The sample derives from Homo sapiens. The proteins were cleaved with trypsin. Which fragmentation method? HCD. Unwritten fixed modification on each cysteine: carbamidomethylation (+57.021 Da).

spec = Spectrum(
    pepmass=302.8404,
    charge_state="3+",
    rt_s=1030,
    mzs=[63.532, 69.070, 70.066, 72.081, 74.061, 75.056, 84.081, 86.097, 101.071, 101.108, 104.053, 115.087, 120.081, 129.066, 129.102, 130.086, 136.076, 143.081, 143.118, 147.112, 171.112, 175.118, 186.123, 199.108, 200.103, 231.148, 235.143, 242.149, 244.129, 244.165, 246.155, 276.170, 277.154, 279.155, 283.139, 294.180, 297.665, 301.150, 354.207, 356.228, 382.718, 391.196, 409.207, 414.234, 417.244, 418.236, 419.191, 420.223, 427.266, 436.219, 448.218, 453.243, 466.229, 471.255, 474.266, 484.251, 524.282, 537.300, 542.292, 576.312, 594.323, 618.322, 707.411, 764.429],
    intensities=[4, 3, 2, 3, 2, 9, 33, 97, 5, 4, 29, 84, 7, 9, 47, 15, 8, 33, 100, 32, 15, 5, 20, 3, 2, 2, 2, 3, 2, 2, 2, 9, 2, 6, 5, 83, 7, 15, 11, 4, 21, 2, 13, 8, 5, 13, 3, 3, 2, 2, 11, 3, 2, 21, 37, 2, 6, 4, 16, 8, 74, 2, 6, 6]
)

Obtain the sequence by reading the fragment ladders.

The precursor appears at m/z 302.8404 with charge 3+; its neutral mass is 905.499 Da.

y ladder, starting at 19.018 for water plus a proton, read from the C-terminus:
y1 147.112: +128.094 = K
y2 294.180: +147.068 = F
y3 409.207: +115.027 = D
y4 537.300: +128.093 = K
y5 594.323: +57.023 = G
y6 707.411: +113.088 = L/I
y7 764.429: +57.018 = G
What remains between the final y ion and the whole peptide (MH+)? 142.08 = possibly A + A

b ladder from the N-terminus, baseline proton = 1.007:
b2 143.081: +142.074 = possibly A + A
b3 200.103: +57.022 = G

That gives [gap 142.074]GLGKDFK; these steps do not settle the rest. L = Leu or Ile.

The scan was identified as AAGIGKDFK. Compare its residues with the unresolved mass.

142.074 Da is AA, whose residues add up to 142.074.
The whole peptide comes to 905.497 Da, against 905.499 measured.

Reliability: almost certain, 99%
Peak annotations: 143.118 int(GI-28) | 86.097 imm. L/I | 115.087 a2 | 294.180 y2 | 594.323 y5 | 129.102 y1-18 | 84.081 imm. K-17 | 143.081 b2 | 147.112 y1 | 382.718 y7(2+) | 186.123 int(GK) | 171.112 int(GI) | 130.086 y1-17 | 301.150 int(GKD) | 418.236 y8(2+) | 409.207 y3 | 354.207 y6(2+) | 448.218 int(GKDF) | 129.066 int(AG) | 276.170 y2-18 | 576.312 y5-18 | 414.234 int(IGKD) | 297.665 y5(2+) | 120.081 imm. F | 707.411 y6 | 764.429 y7 | 101.071 int(AG-28) | 101.108 imm. K | 356.228 int(GIGK) | 537.300 y4 | 242.149 int(AGI) | 200.103 b3 | 277.154 y2-17 | 244.129 int(KD) | 391.196 y3-18 | 74.061 y1(2+)